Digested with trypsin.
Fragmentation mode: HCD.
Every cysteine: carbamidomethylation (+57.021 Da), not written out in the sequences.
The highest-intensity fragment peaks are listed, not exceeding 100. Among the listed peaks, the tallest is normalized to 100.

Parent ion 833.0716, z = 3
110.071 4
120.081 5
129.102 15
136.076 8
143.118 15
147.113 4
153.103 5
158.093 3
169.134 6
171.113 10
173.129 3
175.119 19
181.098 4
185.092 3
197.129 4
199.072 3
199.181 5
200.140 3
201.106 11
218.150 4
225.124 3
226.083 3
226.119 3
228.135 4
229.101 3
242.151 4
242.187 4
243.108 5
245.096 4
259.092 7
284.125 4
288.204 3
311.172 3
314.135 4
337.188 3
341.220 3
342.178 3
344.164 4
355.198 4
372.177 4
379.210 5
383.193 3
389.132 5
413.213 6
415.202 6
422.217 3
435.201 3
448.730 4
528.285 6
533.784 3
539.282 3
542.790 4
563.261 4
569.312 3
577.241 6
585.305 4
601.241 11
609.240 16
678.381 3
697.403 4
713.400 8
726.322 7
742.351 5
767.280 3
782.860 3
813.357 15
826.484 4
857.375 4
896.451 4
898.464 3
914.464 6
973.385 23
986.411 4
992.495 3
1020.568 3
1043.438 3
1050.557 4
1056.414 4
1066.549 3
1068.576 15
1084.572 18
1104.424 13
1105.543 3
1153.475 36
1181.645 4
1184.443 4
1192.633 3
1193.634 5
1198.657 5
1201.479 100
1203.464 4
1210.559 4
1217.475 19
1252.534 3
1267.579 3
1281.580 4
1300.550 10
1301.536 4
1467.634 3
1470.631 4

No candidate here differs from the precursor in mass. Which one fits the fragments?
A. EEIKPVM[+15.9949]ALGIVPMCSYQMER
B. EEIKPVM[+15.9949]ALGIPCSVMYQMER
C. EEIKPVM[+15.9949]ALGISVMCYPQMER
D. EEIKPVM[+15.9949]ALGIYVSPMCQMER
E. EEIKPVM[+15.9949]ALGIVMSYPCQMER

Selected: A, EEIKPVM[+15.9949]ALGIVPMCSYQMER. In terms of matched b and y ions, the counts are 16 for A, 13 for B, 11 for C, 11 for D and 13 for E.

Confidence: 0.99
Fragment ions:
imm(Y): 136.076
internal LG-CO: 143.118
y(1)-NH3: 158.093
internal PV-CO: 169.134
internal LG: 171.113
y(1): 175.119
internal PV: 197.129
internal PM-CO: 201.106
internal PM: 229.101
internal ALG: 242.151
internal IK: 242.187
b(2): 259.092
internal PVM[+15.9949]: 344.164
b(3): 372.177
internal PMC: 389.132
b(7)-H2O(2+): 413.213
internal PVM[+15.9949]A: 415.202
b(7)(2+): 422.217
y(3): 435.201
b(8)-H2O(2+): 448.730
internal PVM[+15.9949]AL: 528.285
b(10)-H2O(2+): 533.784
b(10)(2+): 542.790
y(4): 563.261
internal PVM[+15.9949]ALG: 585.305
y(9)(2+): 601.241
b(6)-H2O: 678.381
y(5): 726.322
internal PMCSYQ: 767.280
y(6): 813.357
b(8)-H2O: 896.451
b(8): 914.464
y(7): 973.385
b(10)-CH4SO: 1020.568
b(10): 1084.572
y(8): 1104.424
y(9)-NH3: 1184.443
y(9): 1201.479
y(10): 1300.550